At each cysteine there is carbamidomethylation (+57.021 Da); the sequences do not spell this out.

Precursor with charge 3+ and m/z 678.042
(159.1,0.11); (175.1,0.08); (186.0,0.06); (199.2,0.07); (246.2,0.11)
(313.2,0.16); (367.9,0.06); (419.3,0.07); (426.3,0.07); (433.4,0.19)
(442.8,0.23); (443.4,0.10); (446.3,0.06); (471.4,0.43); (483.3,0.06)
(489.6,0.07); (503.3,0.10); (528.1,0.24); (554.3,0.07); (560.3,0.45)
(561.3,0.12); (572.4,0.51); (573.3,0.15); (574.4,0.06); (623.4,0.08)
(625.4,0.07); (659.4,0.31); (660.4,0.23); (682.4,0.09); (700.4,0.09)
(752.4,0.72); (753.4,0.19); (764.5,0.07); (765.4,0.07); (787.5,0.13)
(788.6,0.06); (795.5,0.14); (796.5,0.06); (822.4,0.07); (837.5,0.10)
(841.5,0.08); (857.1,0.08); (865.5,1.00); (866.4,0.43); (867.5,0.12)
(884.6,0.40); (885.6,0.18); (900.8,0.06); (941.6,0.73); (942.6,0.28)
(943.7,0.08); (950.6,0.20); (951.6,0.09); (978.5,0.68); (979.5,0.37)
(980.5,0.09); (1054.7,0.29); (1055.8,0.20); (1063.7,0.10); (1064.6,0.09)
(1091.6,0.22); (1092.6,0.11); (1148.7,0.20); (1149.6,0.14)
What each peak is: b7+ 865.5 | y9+ 941.6 | b6+ 752.4 | b8+ 978.5 | y5+ 572.4 | b7+ iso1 866.4 | y9++ 471.4 | y8+ 884.6 | b8+ iso1 979.5 | y10+ 1054.7 | y9+ iso1 942.6 | y10++ 528.1 | y8++ 442.8 | b9+ 1091.6 | y10+ iso1 1055.8 | b10+ 1148.7 | b6+ iso1 753.4 | b7++ 433.4 | y8+ iso1 885.6 | y5+ iso1 573.3 | b10+ iso1 1149.6 | y7+ 787.5 | b9+ iso1 1092.6 | a7+ 837.5 | y6-H2O+ 682.4 | y6+ 700.4 | y16++ 857.1 | y5-H2O+ 554.3 | y7+ iso1 788.6
Candidates:
1) YRDTSEIILGPSKPSQIK | firm, 99%
Chemical formula: C90H150N24O29 | Calculated mass: 2031.1001 Da | Backbone bonds with an ion: 9 of 17 | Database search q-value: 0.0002 | Source protein: Flagellum targeting protein kharon1 (Tb10.6k15.1500, Q38A80) | Protein positions: 77-94 | Precursor neutral mass: 2031.104 Da | Residues the ladder does not order: Y1-R2, D3-E6, P14-K18

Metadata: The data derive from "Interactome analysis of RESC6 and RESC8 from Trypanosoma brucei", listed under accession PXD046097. Species: Trypanosoma brucei. Conditions of this sample: strain: procyclic form 29-13; material: mitochondrial extract; extract: streptavidin pulldown of biotinylated proteins; genotype: RESC6-TurboID, RESC14 RNAi. Cleaved with trypsin. Setup: Orbitrap Fusion Lumos, HCD. Expect fragment mass errors of up to 0.5 m/z.